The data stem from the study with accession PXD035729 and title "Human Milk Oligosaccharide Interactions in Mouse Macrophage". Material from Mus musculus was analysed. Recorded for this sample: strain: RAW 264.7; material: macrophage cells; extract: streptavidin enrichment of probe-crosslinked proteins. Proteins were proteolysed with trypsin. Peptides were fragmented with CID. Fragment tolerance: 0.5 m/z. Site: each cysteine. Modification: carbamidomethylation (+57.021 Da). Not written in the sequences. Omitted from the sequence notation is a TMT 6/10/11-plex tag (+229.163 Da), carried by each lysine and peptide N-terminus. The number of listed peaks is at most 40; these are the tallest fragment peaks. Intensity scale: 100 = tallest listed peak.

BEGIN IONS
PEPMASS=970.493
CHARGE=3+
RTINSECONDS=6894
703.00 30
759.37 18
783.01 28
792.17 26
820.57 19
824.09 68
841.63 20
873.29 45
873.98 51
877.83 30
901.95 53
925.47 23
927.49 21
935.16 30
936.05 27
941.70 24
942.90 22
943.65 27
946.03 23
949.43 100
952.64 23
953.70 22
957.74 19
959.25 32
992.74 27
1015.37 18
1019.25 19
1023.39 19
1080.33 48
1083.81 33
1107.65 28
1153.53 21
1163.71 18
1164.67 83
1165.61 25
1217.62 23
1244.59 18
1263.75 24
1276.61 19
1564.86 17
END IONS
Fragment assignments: y6 992.74, y7 1107.65, y8 1164.67, y9 1263.75, b8 1276.61, b9++ 703.00, b10++ 759.37, b11++ 824.09, b12++ 873.29, b13++ 901.95, b14++ 959.25, b16++ 1080.33, y8 13C 1165.61
Putative peptide: AYWQVHM[Oxidation]DQLEVGN[Deamidated]ELTLCK [75%]
Measured neutral mass: 2908.457 Da